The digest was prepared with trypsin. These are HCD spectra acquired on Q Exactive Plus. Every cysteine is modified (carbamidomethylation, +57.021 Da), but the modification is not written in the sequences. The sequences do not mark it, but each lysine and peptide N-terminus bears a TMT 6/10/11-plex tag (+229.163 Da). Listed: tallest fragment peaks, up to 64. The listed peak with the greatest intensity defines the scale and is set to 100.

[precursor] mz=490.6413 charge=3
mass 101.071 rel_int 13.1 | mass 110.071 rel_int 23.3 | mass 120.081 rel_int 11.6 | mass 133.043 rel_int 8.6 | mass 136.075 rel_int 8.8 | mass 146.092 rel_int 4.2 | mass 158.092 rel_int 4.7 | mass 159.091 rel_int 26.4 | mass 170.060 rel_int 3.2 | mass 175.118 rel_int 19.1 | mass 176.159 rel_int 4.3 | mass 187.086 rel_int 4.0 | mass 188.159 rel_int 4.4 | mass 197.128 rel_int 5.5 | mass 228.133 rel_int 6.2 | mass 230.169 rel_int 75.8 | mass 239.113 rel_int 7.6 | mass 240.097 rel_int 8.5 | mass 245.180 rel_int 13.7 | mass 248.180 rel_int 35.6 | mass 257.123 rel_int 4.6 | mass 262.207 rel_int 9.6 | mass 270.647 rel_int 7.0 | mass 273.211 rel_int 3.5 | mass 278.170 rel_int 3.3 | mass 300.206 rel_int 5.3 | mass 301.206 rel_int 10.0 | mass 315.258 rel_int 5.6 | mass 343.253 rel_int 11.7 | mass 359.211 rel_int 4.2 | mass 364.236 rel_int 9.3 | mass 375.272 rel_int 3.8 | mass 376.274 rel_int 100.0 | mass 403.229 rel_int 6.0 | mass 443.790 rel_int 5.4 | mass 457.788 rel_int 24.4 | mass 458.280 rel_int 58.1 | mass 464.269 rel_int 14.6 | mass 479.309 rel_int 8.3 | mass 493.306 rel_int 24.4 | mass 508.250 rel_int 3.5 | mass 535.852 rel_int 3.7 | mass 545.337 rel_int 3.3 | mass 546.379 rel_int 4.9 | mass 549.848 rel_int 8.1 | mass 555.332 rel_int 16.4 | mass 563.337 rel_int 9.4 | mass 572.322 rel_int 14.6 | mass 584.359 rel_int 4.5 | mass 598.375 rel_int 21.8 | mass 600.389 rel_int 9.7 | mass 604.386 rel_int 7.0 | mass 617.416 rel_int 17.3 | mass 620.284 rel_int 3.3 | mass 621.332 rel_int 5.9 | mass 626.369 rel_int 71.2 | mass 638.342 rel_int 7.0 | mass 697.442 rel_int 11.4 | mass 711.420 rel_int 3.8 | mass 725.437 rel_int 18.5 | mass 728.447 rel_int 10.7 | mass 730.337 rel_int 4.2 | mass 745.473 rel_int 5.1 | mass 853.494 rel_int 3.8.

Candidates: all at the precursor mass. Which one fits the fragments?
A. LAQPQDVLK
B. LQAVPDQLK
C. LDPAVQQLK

LDPAVQQLK, candidate C. How many b and y ions does each candidate match? 3 for A, 5 for B and 10 for C.

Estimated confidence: very high
Peak identities: y1 = 376.274 | cleaved tag = 230.169 | b4 = 626.369 | b2 = 458.280 | a4 = 598.375 | b5 = 725.437 | y3 = 617.416 | b3 = 555.332 | y2++ = 245.180 | Imm-Q = 101.071 | b1 = 343.253 | a5 = 697.442 | y4-NH3 = 728.447 | y3-NH3 = 600.389 | a1 = 315.258 | y4 = 745.473 | b6 = 853.494